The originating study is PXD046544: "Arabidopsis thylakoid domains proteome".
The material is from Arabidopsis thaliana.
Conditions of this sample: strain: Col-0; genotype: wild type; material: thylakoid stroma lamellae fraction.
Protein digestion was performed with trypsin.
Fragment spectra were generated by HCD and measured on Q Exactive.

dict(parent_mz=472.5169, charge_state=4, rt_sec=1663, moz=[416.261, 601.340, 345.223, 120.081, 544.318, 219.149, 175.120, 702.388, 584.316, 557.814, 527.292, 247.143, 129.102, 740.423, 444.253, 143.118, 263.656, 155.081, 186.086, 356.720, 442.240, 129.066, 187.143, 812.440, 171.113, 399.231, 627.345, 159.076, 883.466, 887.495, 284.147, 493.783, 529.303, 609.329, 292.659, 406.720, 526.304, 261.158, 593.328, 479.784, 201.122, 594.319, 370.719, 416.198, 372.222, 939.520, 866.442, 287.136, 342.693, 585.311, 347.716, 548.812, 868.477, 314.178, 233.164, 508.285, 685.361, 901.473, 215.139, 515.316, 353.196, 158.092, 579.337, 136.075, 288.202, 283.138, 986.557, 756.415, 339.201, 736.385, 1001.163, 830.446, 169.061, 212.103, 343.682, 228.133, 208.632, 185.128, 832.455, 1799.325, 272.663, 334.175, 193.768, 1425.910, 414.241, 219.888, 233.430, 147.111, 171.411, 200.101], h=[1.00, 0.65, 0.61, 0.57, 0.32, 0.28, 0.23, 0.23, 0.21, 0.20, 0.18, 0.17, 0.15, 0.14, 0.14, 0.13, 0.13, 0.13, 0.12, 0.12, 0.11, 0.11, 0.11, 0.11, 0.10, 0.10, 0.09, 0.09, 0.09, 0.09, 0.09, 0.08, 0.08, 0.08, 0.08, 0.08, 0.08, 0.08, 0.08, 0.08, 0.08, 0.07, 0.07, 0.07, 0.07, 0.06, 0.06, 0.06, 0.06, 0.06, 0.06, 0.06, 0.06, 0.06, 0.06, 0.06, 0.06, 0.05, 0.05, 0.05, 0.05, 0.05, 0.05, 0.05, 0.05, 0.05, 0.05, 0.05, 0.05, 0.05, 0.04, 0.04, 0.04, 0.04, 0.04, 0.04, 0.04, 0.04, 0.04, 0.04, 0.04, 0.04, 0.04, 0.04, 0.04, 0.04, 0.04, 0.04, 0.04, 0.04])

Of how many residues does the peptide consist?
Residues: 19.

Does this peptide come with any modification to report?
None to report.

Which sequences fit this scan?
1) KKDPGTIFVAGATGQAGIR (0.99)

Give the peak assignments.
y4+ 416.261, y6+ 601.340, y3+ 345.223, imm(F) 120.081, y5+ 544.318, internal FV-CO 219.149, y1+ 175.120, y7+ 702.388, y6-NH3+ 584.316, b11++ 557.814, y5-NH3+ 527.292, internal FV 247.143, b2++ 129.102, b7+ 740.423, b8++ 444.253, internal VA-CO 143.118, b5++ 263.656, internal PG 155.081, internal GQ 186.086, y10-H2O++ 442.240, internal AG 129.066, internal TI-CO 187.143, y9-H2O+ 812.440, internal VA 171.113, y4-NH3+ 399.231, b6+ 627.345, internal GT 159.076, y10-H2O+ 883.466, b8+ 887.495, b9++ 493.783, b10++ 529.303, b6-H2O+ 609.329, y6-NH3++ 292.659, y9-H2O++ 406.720, internal IF 261.158, b12++ 593.328, b7++ 370.719, b3+ 372.222, internal TGQ 287.136, y7-H2O++ 342.693, b11-H2O++ 548.812, b6++ 314.178, internal IF-CO 233.164, b5-H2O+ 508.285, y7-NH3+ 685.361, y10+ 901.473, internal TI 215.139, y1-NH3+ 158.092, y2+ 288.202, b9+ 986.557, y9+ 830.446, internal VAG 228.133, y4++ 208.632, y5++ 272.663, internal QA 200.101

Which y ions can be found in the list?
y1, y2, y3, y4, y5, y6, y7, y9 and y10.

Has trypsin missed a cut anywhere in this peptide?
The enzyme failed to cut after K1 and K2, giving a count of 2.